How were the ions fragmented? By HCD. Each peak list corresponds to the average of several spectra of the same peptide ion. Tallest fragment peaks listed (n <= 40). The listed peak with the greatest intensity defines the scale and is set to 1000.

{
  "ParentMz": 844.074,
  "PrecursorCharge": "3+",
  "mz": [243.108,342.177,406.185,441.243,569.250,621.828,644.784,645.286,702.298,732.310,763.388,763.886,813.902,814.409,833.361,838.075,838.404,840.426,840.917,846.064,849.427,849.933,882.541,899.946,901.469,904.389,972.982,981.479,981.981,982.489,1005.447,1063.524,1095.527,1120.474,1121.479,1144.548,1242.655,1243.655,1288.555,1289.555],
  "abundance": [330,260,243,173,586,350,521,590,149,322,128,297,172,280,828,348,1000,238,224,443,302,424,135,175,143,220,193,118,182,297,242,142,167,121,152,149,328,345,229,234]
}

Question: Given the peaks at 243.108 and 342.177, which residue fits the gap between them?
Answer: gap=99.069; residue=valine (V); residue mass=99.068

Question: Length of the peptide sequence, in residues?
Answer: 22 amino acid residues.

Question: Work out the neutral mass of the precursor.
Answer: Mass (neutral) 2529.200 Da, computed as (m/z − 1.00728) × 3.

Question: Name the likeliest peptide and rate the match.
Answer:
* NQVVLKVTNMDPADTATYYC(cam)AR (confident, 99%)

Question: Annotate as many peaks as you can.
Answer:
243.108 b2+
342.177 b3+
406.185 y3+
441.243 b4+
569.250 y4+
621.828 b11++
644.784 y11++
645.286 y11++ iso1
702.298 y12++
732.310 y5+
763.388 b14++
813.902 b15++
814.409 b15++ iso1
833.361 y6+
838.075 precursor-H2O+++
838.404 precursor-NH3+++
840.426 b16-H2O++
840.917 b16-NH3++
849.427 b16++
849.933 b16++ iso1
882.541 b8+
899.946 b17++
904.389 y7+
972.982 b18-NH3++
981.479 b18++
981.981 b18++ iso1
982.489 b18++ iso2
1005.447 y8+
1120.474 y9+
1121.479 y9+ iso1
1144.548 y20++
1242.655 b11+
1243.655 b11+ iso1
1288.555 y11+
1289.555 y11+ iso1

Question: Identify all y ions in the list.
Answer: y3, y4, y5, y6, y7, y8, y9, y11, y12 and y20.

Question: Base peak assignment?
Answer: The ion at m/z 838.404 is precursor-NH3+++, corresponding to the whole peptide after loss of ammonia.

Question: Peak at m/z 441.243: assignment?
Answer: m/z 441.243: b4+, the first 4 residues (NQVV), charge 1+.

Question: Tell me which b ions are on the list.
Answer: b2, b3, b4, b8, b11, b14, b15, b16, b17 and b18.